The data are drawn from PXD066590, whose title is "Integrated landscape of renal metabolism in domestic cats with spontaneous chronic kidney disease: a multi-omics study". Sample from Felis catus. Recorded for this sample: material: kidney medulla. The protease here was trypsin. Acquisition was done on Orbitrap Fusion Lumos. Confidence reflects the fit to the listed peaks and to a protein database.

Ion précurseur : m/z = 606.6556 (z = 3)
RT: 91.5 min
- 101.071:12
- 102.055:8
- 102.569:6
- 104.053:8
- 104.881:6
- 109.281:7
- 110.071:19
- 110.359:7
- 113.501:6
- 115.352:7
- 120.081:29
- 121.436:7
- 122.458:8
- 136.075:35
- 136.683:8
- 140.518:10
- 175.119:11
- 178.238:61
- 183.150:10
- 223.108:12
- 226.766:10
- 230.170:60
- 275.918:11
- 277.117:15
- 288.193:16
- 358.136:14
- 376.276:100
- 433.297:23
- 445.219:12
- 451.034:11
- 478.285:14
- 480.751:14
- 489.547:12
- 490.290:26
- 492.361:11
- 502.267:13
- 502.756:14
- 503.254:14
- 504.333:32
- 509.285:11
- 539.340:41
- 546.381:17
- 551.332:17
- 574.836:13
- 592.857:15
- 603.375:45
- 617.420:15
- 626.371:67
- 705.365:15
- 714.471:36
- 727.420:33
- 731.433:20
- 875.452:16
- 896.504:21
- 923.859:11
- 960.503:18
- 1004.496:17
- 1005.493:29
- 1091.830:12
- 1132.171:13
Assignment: (+229.16)-M(+15.99)LIQNDMTSYK(+229.16)
Confidence in the match: confident, 99%
Elemental formula: C73[13C]8H134N16[15N]2O24S2; Calculated monoisotopic mass: 1816.9469 Da; Precursor mass error: -1.1 ppm; Intensity explained: 42%; Backbone bonds with an ion: 8 of 10; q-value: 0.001; Order not shown by the fragments: M1-L2, N5-D6
Fragment ions:
y1 +K(+229.16) 376.276
y2 +Y 539.340
y3 +S 626.371
y4 +T 727.420
b2 +(+229.16)-M(+15.99)L 490.290
b3 +I 603.375
b4 +Q 731.433
b6 +ND 960.503
b6-64 896.504
internal-QND 358.136
imm Q 101.071
imm M 104.053
imm Y 136.075
tag ion 230.170